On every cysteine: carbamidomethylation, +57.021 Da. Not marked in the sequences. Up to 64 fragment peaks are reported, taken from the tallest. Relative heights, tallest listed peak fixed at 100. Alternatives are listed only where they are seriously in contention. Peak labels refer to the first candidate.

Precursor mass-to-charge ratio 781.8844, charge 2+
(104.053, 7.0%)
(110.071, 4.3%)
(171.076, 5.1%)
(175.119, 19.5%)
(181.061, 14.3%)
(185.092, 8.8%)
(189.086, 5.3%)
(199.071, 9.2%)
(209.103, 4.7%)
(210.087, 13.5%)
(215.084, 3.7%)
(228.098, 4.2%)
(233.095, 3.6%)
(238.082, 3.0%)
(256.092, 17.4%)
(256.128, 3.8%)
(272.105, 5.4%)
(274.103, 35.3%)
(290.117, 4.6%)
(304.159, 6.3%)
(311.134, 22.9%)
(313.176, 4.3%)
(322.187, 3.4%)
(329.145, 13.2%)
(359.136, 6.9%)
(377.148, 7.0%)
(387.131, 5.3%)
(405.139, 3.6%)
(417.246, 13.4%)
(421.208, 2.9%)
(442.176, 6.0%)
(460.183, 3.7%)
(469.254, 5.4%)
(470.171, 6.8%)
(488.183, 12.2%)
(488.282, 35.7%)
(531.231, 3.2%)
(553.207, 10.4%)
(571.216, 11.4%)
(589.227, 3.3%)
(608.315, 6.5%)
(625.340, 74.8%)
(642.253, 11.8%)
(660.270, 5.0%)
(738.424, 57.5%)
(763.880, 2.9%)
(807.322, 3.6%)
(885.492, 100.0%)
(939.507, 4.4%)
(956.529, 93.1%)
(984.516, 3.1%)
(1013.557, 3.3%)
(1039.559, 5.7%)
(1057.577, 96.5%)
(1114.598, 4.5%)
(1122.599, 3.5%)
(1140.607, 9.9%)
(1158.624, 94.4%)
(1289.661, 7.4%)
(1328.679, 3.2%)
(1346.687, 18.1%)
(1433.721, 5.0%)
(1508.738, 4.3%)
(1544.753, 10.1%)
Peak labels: 175.119 y1 +R; 304.159 y2 +E; 417.246 y3 +L; 488.282 y4 +A; 625.340 y5 +H; 738.424 y6 +I; 885.492 y7 +F; 956.529 y8 +A; 1057.577 y9 +T; 1158.624 y10 +T; 1289.661 y11 +M; 1346.687 y12 +G; 1433.721 y13 +S; 274.103 b3 +ESG; 405.139 b4 +M; 608.315 y5-NH3; 939.507 y8-NH3; 1039.559 y9-H2O; 1140.607 y10-H2O; 1328.679 y12-H2O; 199.071 b2-H2O; 256.092 b3-H2O; 387.131 b4-H2O; 488.183 b5-H2O; 589.227 b6-H2O; 660.270 b7-H2O; 189.086 a2; 377.148 a4; 209.103 int. HA; 215.084 int. MT-H2O; 233.095 int. MT; 272.105 int. GMT-H2O; 290.117 int. GMT; 322.187 int. IHA; 421.208 int. TTAF; 469.254 int. AFIH; 104.053 Imm-M; 110.071 Imm-H
Proposed peptide: ESGMTTAFIHALER 0.99
Elemental formula: C67H107N19O22S
Precursor mass error: -1.0 ppm
Bond coverage: 13 of 13
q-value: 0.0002
Observed mass: 1561.754 Da

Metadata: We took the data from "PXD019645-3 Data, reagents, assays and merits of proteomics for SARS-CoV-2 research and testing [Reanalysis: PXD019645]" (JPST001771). Recorded for this sample: material: cells. Protease for the digest: trypsin. Mass spectrometer used: Orbitrap Fusion Lumos.